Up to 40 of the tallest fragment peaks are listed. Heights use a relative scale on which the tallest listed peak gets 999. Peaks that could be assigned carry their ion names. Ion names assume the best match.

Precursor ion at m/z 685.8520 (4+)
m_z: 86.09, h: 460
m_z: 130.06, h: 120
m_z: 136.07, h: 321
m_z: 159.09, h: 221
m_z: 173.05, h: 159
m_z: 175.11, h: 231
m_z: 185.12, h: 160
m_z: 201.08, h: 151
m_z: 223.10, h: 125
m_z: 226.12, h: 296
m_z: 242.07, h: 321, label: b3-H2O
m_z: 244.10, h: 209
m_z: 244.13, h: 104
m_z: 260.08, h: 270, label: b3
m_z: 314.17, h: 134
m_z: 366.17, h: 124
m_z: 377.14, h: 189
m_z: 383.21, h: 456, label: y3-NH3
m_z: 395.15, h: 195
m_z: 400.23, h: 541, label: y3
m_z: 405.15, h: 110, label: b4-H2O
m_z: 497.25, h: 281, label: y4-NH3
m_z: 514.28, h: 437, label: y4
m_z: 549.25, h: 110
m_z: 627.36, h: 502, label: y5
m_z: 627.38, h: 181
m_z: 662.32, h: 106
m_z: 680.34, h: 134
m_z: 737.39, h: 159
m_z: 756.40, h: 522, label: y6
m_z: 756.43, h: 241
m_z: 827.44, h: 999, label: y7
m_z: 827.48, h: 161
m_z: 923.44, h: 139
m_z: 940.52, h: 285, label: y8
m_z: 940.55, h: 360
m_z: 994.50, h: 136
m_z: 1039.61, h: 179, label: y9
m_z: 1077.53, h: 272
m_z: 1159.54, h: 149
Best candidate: N[+0.9840]GSYPSGHTSIGWATALVLAEINPQR, probability 0.90
Modifications: deamidation on N1
Precursor mass error: +6.3 ppm
Share of listed intensity explained: 48%
Measured neutral mass: 2739.379 Da
Residues the ladder does not order: N1-S3, Y4-L17, P24-R26

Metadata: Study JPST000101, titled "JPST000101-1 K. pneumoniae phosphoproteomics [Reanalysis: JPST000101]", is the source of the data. In terms of species, the sample is from Klebsiella pneumoniae. Sample conditions: extract: phosphopeptide enrichment. The digest was prepared with trypsin. Mass spectrometer: TripleTOF 5600.